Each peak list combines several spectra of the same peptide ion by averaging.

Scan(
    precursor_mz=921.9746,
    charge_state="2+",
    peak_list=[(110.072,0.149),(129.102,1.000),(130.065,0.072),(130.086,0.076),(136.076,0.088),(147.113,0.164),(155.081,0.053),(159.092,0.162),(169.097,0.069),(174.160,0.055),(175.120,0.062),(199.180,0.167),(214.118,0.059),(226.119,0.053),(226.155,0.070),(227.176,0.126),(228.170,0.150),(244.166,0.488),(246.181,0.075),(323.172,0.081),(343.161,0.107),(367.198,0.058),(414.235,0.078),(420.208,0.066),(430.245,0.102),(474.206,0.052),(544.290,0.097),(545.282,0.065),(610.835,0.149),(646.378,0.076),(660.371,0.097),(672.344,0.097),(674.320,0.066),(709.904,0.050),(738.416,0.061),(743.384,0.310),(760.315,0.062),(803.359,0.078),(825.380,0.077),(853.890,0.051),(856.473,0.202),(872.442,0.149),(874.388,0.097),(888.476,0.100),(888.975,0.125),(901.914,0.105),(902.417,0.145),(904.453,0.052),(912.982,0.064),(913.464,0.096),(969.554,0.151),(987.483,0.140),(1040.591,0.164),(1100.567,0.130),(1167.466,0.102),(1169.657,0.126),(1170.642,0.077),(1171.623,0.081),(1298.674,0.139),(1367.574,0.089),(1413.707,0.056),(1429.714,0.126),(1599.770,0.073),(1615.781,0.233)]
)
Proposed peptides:
1. VKGEMEEALIAQNWPK	99%
Modified residues: none; Formula: C82H131N21O25S; Theoretical neutral mass: 1841.9346 Da; Matched intensity: 63%; Bond coverage: 14 of 15; Organism: Escherichia coli; Order not fixed by the main ion series: G3-E4
Peak annotations: {"y1-H2O": 129.102, "y1-NH3": 130.086, "y1": 147.113, "W immonium": 159.092, "internal LI-CO": 199.180, "y2-H2O": 226.155, "internal LI": 227.176, "b2": 228.170, "y2": 244.166, "b4": 414.235, "y3": 430.245, "y4": 544.290, "b5": 545.282, "y5": 672.344, "b6": 674.320, "y6": 743.384, "b7": 803.359, "y7": 856.473, "y15++": 872.442, "p-NH3++": 913.464, "y8": 969.554, "b9": 987.483, "y9": 1040.591, "b10": 1100.567, "y11": 1298.674, "b13": 1413.707, "y12": 1429.714, "b14": 1599.770, "y14": 1615.781}

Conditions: The biological material was derived from Escherichia coli. Which fragmentation method? HCD.